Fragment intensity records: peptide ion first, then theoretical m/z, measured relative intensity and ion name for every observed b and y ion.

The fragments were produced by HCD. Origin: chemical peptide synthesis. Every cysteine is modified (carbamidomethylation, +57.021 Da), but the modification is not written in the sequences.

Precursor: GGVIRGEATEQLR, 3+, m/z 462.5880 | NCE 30
```text
[115.050 7] "b(2)"
[175.119 9] "y(1)"
[214.119 8] "b(3)"
[288.203 9] "y(2)"
[323.680 7] "y(5)++"
[416.262 31] "y(3)"
[421.230 3] "b(9)++"
[530.281 15] "y(9)++"
[545.304 36] "y(4)"
[586.823 100] "y(10)++"
[636.357 41] "y(11)++"
[646.352 21] "y(5)"
[669.368 18] "b(7)"
[717.389 12] "y(6)"
[740.405 15] "b(8)"
[903.453 5] "y(8)"
[970.495 4] "b(10)"
```

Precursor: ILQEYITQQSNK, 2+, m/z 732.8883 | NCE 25
```text
[147.113 6] "y(1)"
[227.175 38] "b(2)"
[261.156 10] "y(2)"
[348.188 24] "y(3)"
[355.234 37] "b(3)"
[476.246 22] "y(4)"
[484.277 24] "b(4)"
[491.254 2] "y(8)++"
[604.305 25] "y(5)"
[619.804 54] "y(10)++"
[647.340 28] "b(5)"
[676.346 21] "y(11)++"
[705.353 100] "y(6)"
[760.424 17] "b(6)"
[818.437 65] "y(7)"
[861.472 5] "b(7)"
[981.500 73] "y(8)"
[989.530 4] "b(8)"
[1110.543 76] "y(9)"
[1117.589 5] "b(9)"
[1204.621 3] "b(10)"
[1238.601 53] "y(10)"
[1351.685 6] "y(11)"
```

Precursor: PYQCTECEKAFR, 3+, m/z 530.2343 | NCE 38
```text
[175.119 65] "y(1)"
[261.123 38] "b(2)"
[261.163 5] "y(4)++"
[322.187 45] "y(2)"
[389.182 24] "b(3)"
[393.224 100] "y(3)"
[405.700 31] "y(6)++"
[470.221 13] "y(7)++"
[520.745 21] "y(8)++"
[521.319 74] "y(4)"
[549.213 6] "b(4)"
[600.760 47] "y(9)++"
[650.260 3] "b(5)"
[650.362 46] "y(5)"
[664.790 12] "y(10)++"
[746.321 14] "y(11)++"
[779.303 4] "b(6)"
[810.393 85] "y(6)"
[939.435 51] "y(7)"
[1040.483 56] "y(8)"
[1200.514 58] "y(9)"
```

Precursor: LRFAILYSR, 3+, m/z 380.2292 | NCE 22
```text
[175.119 5] "y(1)"
[213.111 5] "y(3)++"
[244.653 4] "b(4)++"
[262.151 20] "y(2)"
[269.653 11] "y(4)++"
[270.192 2] "b(2)"
[301.195 3] "b(5)++"
[417.261 3] "b(3)"
[425.214 100] "y(3)"
[488.298 53] "b(4)"
[538.298 54] "y(4)"
[601.382 77] "b(5)"
[651.382 2] "y(5)"
[714.466 10] "b(6)"
```

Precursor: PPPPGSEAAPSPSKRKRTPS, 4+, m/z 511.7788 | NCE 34
```text
[195.113 1] "b(2)"
[414.242 17] "y(11)+++"
[437.921 1] "y(12)+++"
[446.240 3] "b(5)"
[528.817 12] "y(9)++"
[533.272 4] "b(6)"
[572.333 9] "y(10)++"
[614.671 1] "b(18)+++"
[620.860 100] "y(11)++"
[656.378 11] "y(12)++"
[662.314 15] "b(7)"
[691.897 9] "y(13)++"
[733.352 13] "b(8)"
[804.389 2] "b(9)"
```

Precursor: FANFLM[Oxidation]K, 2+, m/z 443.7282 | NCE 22
```text
[147.113 5] "y(1)"
[219.113 43] "b(2)"
[294.148 8] "y(2)"
[333.156 9] "b(3)"
[334.675 2] "y(5)++"
[370.194 2] "y(6)++"
[407.232 11] "y(3)"
[480.224 2] "b(4)"
[554.301 15] "y(4)"
[593.308 1] "b(5)"
[668.344 100] "y(5)"
[739.381 43] "y(6)"
```

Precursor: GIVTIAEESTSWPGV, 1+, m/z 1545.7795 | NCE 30
```text
[272.160 55] "y(3)"
[371.229 49] "b(4)"
[484.313 45] "b(5)"
[555.350 71] "b(6)"
[684.393 65] "b(7)"
[813.435 100] "b(8)"
[900.467 75] "b(9)"
```

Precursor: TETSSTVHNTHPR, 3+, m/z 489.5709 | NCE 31
```text
[175.119 4] "y(1)"
[231.098 39] "b(2)"
[272.172 23] "y(2)"
[332.145 3] "b(3)"
[381.194 24] "y(6)++"
[409.231 7] "y(3)"
[430.728 7] "y(7)++"
[481.252 10] "y(8)++"
[510.278 11] "y(4)"
[524.768 25] "y(9)++"
[568.284 34] "y(10)++"
[618.808 100] "y(11)++"
[624.321 32] "y(5)"
[683.329 12] "y(12)++"
[761.380 41] "y(6)"
[860.449 8] "y(7)"
[961.496 4] "y(8)"
[1048.528 5] "y(9)"
```

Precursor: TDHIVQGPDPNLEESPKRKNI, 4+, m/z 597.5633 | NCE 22
```text
[283.650 2] "b(5)++"
[347.680 17] "b(6)++"
[354.141 6] "b(3)"
[376.190 13] "b(7)++"
[421.764 2] "y(7)++"
[424.717 3] "b(8)++"
[467.225 12] "b(4)"
[475.600 64] "y(12)+++"
[482.230 19] "b(9)++"
[486.285 2] "y(8)++"
[546.293 69] "y(14)+++"
[550.807 6] "y(9)++"
[565.300 47] "y(15)+++"
[566.293 27] "b(5)"
[587.778 1] "b(11)++"
[607.349 8] "y(10)++"
[607.987 8] "y(16)+++"
[641.009 1] "y(17)+++"
[664.370 9] "y(11)++"
[694.352 19] "b(6)"
[712.896 100] "y(12)++"
[751.373 25] "b(7)"
[770.410 17] "y(13)++"
[818.936 27] "y(14)++"
[847.447 37] "y(15)++"
[963.453 9] "b(9)"
```

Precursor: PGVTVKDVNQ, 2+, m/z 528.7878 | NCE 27
```text
[147.076 100] "y(1)"
[155.081 93] "b(2)"
[254.150 74] "b(3)"
[261.119 43] "y(2)"
[349.198 2] "b(7)++"
[355.198 21] "b(4)"
[360.188 5] "y(3)"
[398.732 4] "b(8)++"
[454.266 20] "b(5)"
[455.753 13] "b(9)++"
[475.215 4] "y(4)"
[582.361 5] "b(6)"
[603.310 16] "y(5)"
[697.388 5] "b(7)"
[702.378 11] "y(6)"
[796.456 12] "b(8)"
[803.426 31] "y(7)"
[902.494 10] "y(8)"
[910.499 25] "b(9)"
[959.516 19] "y(9)"
```

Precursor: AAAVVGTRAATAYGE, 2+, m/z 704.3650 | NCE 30
```text
[143.081 35] "b(2)"
[205.082 3] "y(2)"
[214.119 100] "b(3)"
[313.187 83] "b(4)"
[399.235 3] "b(9)++"
[412.255 16] "b(5)"
[434.754 15] "b(10)++"
[469.277 4] "b(6)"
[540.230 6] "y(5)"
[630.838 3] "b(14)++"
[726.426 7] "b(8)"
[797.463 11] "b(9)"
[868.500 54] "b(10)"
[996.474 75] "y(10)"
[1040.585 3] "b(12)"
[1095.543 72] "y(11)"
[1194.611 14] "y(12)"
[1203.648 3] "b(13)"
[1265.648 8] "y(13)"
```

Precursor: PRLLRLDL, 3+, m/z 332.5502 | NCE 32
```text
[127.584 2] "b(2)++"
[132.102 17] "y(1)"
[184.126 2] "b(3)++"
[247.129 4] "y(2)"
[254.161 44] "b(2)"
[318.719 100] "b(5)++"
[367.245 16] "b(3)"
[375.261 11] "b(6)++"
[432.774 96] "b(7)++"
[449.795 4] "y(7)++"
[480.329 14] "b(4)"
[516.314 15] "y(4)"
[629.398 8] "y(5)"
[742.482 2] "y(6)"
```

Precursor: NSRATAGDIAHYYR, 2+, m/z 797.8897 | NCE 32
```text
[175.119 45] "y(1)"
[338.182 18] "y(2)"
[358.183 18] "b(3)"
[501.246 9] "y(3)"
[547.771 45] "b(11)++"
[629.302 18] "b(12)++"
[773.354 100] "b(8)"
[822.426 91] "y(6)"
[957.475 45] "b(10)"
[994.474 27] "y(8)"
[1065.511 18] "y(9)"
[1094.534 9] "b(11)"
[1166.559 18] "y(10)"
[1237.596 36] "y(11)"
[1420.660 9] "b(13)"
```